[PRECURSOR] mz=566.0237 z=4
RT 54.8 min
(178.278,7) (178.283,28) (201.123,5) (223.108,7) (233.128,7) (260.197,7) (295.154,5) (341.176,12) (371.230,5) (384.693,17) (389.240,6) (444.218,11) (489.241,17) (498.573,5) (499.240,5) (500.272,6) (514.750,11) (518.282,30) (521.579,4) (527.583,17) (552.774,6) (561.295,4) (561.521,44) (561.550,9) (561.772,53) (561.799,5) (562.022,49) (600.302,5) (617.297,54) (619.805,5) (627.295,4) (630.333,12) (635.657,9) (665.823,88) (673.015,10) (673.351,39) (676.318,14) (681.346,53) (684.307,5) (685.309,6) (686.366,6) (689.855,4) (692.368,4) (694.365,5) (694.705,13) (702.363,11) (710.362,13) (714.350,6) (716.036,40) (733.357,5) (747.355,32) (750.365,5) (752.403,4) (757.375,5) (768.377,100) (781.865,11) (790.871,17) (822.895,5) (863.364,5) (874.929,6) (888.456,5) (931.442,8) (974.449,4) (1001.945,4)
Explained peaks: 260.20 y2, 389.24 y3, 518.28 y4, 681.35 y5, 341.18 y5(2+), 768.38 y6, 384.69 y6(2+), 931.44 y7, 514.75 y8(2+), 757.38 y12(2+), 822.90 y13(2+), 617.30 b5, 863.36 b7, 552.77 b9(2+), 665.82 b11(2+), 444.22 b11(3+), 747.36 b12(2+), 498.57 b12(3+), 790.87 b13(2+), 527.58 b13(3+), 371.23 y3-H2O, 500.27 y4-H2O, 750.37 y6-H2O, 627.30 y10-NH3(2+), 781.87 b13-H2O(2+), 561.52 prec-H2O(4+), 561.77 prec-NH3(4+), 562.02 prec-NH3(4+) iso1
Peptide: MKDELMDKLEPYSYEELK (confident)
Modified residues: none | Molecular formula: C100H157N21O34S2 | Calculated mass: 2260.0643 Da | Intensity explained: 66% | Cleavages seen: 11 of 17 | Protein match: Uncharacterized protein YdjG (ydjG, O34434) | Location: 195-212 | Species: Bacillus subtilis | Neutral mass: 2260.066 Da | Stretches of unproven order: M1-L5, K8-L9, L17-K18

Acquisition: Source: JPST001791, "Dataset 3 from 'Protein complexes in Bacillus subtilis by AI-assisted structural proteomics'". Material from Bacillus subtilis subsp. subtilis str. 168 was analysed. Sample details: strain: 168; material: cells, soluble proteome; treatment: in-cell crosslinking with DSSO; extract: crosslinked peptides enriched by cation exchange and size exclusion chromatography. The proteins underwent trypsin digestion. The mass spectrometer was Orbitrap Fusion Lumos.